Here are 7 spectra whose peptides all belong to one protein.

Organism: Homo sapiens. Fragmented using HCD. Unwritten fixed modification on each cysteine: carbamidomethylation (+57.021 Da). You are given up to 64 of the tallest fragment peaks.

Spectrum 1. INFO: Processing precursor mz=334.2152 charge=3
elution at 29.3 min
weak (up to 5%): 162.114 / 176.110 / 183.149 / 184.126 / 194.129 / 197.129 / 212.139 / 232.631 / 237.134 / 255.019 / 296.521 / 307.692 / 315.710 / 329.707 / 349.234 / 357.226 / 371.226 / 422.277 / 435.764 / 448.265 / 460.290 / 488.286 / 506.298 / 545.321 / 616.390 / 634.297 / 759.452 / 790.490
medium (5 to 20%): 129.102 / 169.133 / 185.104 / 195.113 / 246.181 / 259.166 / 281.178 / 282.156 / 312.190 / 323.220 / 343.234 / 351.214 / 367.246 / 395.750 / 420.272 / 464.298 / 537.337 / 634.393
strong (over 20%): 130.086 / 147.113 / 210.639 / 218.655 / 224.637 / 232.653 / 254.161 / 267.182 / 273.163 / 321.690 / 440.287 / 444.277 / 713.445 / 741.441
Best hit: LPRPPPPVK
How sure: 99%
Lower-ranked matches: none
Matched peaks: 147.11 y1 | 246.18 y2 | 343.23 y3 | 440.29 y4 | 537.34 y5 | 634.39 y6 | 790.49 y7 | 395.75 y7^2 | 444.28 y8^2 | 296.52 y8^3 | 367.25 b3 | 184.13 b3^2 | 464.30 b4 | 232.65 b4^2 | 281.18 b5^2 | 329.71 b6^2 | 129.10 y1-H2O | 130.09 y1-NH3 | 422.28 y4-H2O | 435.76 y8-NH3^2 | 349.23 b3-H2O | 183.15 a2 | 351.21 int. PRP | 448.27 int. PRPP | 488.29 int. PPPPV | 545.32 int. PRPPP

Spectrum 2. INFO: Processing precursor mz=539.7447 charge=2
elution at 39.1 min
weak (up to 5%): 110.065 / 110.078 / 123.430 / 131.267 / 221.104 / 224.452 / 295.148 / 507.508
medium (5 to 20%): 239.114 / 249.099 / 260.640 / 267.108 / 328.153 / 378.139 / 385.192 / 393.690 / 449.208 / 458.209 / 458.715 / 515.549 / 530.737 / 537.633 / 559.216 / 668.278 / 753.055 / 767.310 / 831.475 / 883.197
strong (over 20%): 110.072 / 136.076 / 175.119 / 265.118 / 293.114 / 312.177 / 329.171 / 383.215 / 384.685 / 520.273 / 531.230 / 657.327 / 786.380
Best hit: YEEHHAHR
How sure: 99%
Lower-ranked matches: none
Matched peaks: 175.12 y1 | 312.18 y2 | 383.22 y3 | 520.27 y4 | 260.64 y4^2 | 657.33 y5 | 329.17 y5^2 | 786.38 y6 | 393.69 y6^2 | 458.21 y7^2 | 293.11 b2 | 559.22 b4 | 767.31 b6 | 295.15 y2-NH3 | 384.69 y6-H2O^2 | 449.21 y7-H2O^2 | 265.12 a2 | 530.74 prec-H2O^2 | 531.23 prec-NH3^2 | 239.11 int. EH-CO | 249.10 int. EH-H2O | 267.11 int. EH | 110.07 imm. H | 136.08 imm. Y

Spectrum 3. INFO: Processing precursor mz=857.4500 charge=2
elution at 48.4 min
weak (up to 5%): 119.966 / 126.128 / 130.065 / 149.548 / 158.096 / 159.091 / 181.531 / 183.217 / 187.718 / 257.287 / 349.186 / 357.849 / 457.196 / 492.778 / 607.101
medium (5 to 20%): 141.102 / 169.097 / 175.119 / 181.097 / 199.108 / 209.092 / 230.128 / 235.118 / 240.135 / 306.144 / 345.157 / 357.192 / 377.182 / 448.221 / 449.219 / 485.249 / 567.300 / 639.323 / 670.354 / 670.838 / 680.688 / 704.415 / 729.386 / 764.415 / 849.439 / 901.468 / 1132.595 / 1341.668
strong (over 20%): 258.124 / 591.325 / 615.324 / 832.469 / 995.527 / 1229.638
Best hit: WAVQPHYQLPTAFR
How sure: 99%
Lower-ranked matches: none
Matched peaks: 175.12 y1 | 591.33 y5 | 704.42 y6 | 832.47 y7 | 995.53 y8 | 1132.60 y9 | 1229.64 y10 | 615.32 y10^2 | 764.42 y13^2 | 258.12 b2 | 357.19 b3 | 485.25 b4 | 670.35 y11-H2O^2 | 670.84 y11-NH3^2 | 230.13 a2 | 181.10 int. PT-H2O | 199.11 int. PT | 235.12 int. PH | 639.32 int. PHYQL | 159.09 imm. W

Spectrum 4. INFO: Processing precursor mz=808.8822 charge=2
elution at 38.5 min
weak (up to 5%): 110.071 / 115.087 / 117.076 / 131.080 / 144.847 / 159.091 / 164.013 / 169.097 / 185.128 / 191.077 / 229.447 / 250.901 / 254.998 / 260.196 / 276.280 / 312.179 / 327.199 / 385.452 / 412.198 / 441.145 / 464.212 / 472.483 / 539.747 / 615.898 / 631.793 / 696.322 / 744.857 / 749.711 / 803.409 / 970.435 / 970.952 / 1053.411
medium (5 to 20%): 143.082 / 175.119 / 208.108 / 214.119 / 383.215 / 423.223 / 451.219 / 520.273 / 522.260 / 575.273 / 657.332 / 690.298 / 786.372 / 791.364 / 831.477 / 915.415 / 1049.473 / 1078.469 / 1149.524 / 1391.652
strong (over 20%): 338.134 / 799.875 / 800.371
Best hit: QPELAYEEHHAHR
How sure: 99%
Lower-ranked matches: none
Matched peaks: 175.12 y1 | 312.18 y2 | 383.22 y3 | 520.27 y4 | 657.33 y5 | 786.37 y6 | 915.42 y7 | 1078.47 y8 | 539.75 y8^2 | 1149.52 y9 | 575.27 y9^2 | 631.79 y10^2 | 1391.65 y11 | 696.32 y11^2 | 744.86 y12^2 | 208.11 b2-H2O | 338.13 b3-NH3 | 451.22 b4-NH3 | 522.26 b5-NH3 | 799.88 prec-H2O^2 | 800.37 prec-NH3^2 | 185.13 int. LA | 110.07 imm. H

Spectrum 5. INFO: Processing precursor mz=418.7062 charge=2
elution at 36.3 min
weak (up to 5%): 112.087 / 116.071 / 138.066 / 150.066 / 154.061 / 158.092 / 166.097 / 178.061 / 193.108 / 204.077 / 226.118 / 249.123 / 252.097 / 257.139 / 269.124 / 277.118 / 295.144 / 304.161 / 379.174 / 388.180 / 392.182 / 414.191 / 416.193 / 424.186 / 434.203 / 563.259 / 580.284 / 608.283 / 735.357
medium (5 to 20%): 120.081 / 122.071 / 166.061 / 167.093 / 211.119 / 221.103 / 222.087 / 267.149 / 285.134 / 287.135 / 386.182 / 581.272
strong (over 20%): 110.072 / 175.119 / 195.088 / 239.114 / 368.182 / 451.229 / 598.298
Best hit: THFFER
How sure: 99%
Lower-ranked matches: none
Matched peaks: 175.12 y1 | 304.16 y2 | 451.23 y3 | 598.30 y4 | 735.36 y5 | 368.18 y5^2 | 239.11 b2 | 386.18 b3 | 158.09 y1-NH3 | 287.14 y2-NH3 | 434.20 y3-NH3 | 580.28 y4-H2O | 581.27 y4-NH3 | 221.10 b2-H2O | 211.12 a2 | 249.12 int. FE-CO | 257.14 int. HF-CO | 267.15 int. FF-CO | 277.12 int. FE | 285.13 int. HF | 295.14 int. FF | 424.19 int. FFE | 110.07 imm. H | 112.09 imm. R-NH3 | 120.08 imm. F

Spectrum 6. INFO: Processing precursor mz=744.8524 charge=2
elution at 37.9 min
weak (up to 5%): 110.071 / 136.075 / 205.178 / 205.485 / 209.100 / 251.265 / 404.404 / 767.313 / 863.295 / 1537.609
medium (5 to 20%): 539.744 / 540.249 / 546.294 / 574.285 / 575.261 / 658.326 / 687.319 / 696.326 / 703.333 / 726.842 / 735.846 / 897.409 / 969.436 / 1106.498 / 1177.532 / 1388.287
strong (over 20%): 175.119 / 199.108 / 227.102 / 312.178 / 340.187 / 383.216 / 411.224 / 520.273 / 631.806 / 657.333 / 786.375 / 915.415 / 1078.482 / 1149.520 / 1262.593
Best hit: PELAYEEHHAHR
How sure: 99%
Lower-ranked matches: none
Matched peaks: 175.12 y1 | 312.18 y2 | 383.22 y3 | 520.27 y4 | 657.33 y5 | 786.38 y6 | 915.42 y7 | 1078.48 y8 | 539.74 y8^2 | 1149.52 y9 | 575.26 y9^2 | 1262.59 y10 | 631.81 y10^2 | 696.33 y11^2 | 227.10 b2 | 340.19 b3 | 411.22 b4 | 574.29 b5 | 703.33 b6 | 969.44 b8 | 1106.50 b9 | 1177.53 b10 | 897.41 y7-H2O | 687.32 y11-H2O^2 | 199.11 a2 | 546.29 a5 | 735.85 prec-H2O^2 | 110.07 imm. H | 136.08 imm. Y | 540.25 y8^2+i

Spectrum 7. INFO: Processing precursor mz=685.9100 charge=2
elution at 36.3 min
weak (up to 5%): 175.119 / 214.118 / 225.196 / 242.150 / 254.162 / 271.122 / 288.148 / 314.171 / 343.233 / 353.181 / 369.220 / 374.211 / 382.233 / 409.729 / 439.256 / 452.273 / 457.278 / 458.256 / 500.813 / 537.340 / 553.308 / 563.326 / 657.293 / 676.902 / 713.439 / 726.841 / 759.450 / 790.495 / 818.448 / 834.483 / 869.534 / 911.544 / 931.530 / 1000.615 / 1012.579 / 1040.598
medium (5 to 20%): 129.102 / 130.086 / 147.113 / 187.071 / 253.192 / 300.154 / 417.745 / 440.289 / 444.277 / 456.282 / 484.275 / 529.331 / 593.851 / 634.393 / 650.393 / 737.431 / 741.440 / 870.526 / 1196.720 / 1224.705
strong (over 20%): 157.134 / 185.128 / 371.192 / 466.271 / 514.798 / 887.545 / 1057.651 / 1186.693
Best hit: ALEGLPRPPPPVK
How sure: 99%
Lower-ranked matches: none
Matched peaks: 147.11 y1 | 343.23 y3 | 440.29 y4 | 537.34 y5 | 634.39 y6 | 790.50 y7 | 887.55 y8 | 444.28 y8^2 | 500.81 y9^2 | 1057.65 y10 | 529.33 y10^2 | 1186.69 y11 | 593.85 y11^2 | 650.39 y12^2 | 185.13 b2 | 314.17 b3 | 371.19 b4 | 484.28 b5 | 737.43 b7 | 369.22 b7^2 | 834.48 b8 | 417.75 b8^2 | 931.53 b9 | 466.27 b9^2 | 514.80 b10^2 | 563.33 b11^2 | 1224.71 b12 | 129.10 y1-H2O | 130.09 y1-NH3 | 870.53 y8-NH3 | 353.18 b4-H2O | 157.13 a2 | 456.28 a5 | 1196.72 a12 | 676.90 prec-H2O^2 | 187.07 int. EG | 254.16 int. PR | 300.15 int. LEG

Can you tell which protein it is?
Xaa-Arg dipeptidase (PM20D2, Q8IYS1).

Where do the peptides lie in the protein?
QPELAYEEHHAHR (48-60), PELAYEEHHAHR (49-60), YEEHHAHR (53-60), THFFER (63-68), WAVQPHYQLPTAFR (75-88), ALEGLPRPPPPVK (143-155), LPRPPPPVK (147-155).

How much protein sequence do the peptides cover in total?
A total of 46 of 436 residues (11%).